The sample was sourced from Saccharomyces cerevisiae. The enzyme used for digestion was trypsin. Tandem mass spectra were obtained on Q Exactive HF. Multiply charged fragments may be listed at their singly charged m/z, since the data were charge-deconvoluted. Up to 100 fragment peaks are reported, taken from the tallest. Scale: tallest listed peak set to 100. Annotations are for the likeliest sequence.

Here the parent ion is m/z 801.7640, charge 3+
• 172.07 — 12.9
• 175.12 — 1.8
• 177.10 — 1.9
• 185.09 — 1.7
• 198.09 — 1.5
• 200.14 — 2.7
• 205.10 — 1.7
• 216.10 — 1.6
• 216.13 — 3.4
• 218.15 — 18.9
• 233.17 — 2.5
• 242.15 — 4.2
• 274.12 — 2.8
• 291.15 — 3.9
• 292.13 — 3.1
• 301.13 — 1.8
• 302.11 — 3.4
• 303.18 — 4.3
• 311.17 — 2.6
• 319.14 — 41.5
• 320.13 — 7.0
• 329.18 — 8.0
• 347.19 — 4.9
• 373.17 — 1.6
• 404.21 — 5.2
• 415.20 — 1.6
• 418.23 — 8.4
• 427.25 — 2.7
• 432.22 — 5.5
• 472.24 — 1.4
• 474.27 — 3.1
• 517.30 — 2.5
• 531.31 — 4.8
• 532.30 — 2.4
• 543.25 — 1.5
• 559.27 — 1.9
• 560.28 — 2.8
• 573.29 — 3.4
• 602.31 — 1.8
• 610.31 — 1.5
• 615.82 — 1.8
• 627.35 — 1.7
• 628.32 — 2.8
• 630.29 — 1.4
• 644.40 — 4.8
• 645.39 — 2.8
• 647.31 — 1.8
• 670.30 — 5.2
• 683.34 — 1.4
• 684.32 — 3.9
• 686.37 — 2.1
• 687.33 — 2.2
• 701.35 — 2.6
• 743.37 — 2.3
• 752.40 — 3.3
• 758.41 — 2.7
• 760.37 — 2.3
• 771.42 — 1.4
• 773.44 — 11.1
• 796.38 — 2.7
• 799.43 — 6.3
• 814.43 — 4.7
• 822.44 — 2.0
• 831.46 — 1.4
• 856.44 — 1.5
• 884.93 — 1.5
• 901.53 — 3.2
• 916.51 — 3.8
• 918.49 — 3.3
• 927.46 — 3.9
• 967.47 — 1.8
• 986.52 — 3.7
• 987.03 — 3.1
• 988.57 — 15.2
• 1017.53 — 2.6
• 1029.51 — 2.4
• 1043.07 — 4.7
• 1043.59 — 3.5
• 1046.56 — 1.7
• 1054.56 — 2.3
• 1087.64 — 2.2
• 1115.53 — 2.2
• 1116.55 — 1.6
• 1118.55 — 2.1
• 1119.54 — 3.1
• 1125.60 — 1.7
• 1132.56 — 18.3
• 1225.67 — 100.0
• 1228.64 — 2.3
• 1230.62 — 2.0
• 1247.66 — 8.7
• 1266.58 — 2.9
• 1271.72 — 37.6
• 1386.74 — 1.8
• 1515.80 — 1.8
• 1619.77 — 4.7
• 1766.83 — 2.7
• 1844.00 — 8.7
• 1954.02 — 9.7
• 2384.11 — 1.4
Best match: no reliable match
Observed mass: 2402.270 Da